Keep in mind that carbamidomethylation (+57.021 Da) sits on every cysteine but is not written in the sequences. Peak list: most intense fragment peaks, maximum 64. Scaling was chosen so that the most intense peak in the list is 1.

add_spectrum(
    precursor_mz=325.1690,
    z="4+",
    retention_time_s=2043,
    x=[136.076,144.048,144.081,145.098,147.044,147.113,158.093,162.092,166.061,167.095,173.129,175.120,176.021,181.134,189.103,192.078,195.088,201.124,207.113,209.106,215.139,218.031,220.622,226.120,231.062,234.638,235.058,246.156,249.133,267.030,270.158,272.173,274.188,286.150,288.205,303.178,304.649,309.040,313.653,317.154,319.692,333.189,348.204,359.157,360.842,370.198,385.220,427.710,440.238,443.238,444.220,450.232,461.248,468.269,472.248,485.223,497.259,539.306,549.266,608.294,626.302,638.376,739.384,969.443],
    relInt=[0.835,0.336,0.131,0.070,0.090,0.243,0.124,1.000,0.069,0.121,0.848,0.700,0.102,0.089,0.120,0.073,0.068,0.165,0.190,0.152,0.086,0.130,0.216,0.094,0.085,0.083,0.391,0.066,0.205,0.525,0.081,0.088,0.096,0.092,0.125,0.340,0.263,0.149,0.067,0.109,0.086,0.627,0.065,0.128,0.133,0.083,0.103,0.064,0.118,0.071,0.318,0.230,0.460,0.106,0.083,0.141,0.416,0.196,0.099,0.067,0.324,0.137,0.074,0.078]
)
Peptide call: SIKDDLEGHQR
Certainty: near certain, 99%
Modifications: none; Chemical formula: C53H88N18O20; Bonds covered: 9 of 10
What each peak is:
158.093 y1-NH3
173.129 a2
175.120 y1
201.124 b2
220.622 y3++
249.133 y4++
286.150 y2-NH3
303.178 y2
304.649 y5-H2O++
313.653 y5++
359.157 internal KDD
370.198 y6++
427.710 y7++
440.238 y3
485.223 y8++
497.259 y4
549.266 y9++
608.294 y5-H2O
626.302 y5
739.384 y6
969.443 y8

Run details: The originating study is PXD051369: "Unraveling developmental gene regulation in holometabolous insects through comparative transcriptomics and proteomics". Organism: Bombyx mori. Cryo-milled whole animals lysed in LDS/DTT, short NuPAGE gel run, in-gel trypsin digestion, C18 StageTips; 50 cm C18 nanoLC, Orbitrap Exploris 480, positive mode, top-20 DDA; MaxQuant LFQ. Recorded for this sample: material: whole animal; time: pupa, day 3 post-pupation; stage: pupa. Protein digestion was performed with trypsin. For these measurements the instrument was Orbitrap Exploris 480 and fragmentation was done by HCD.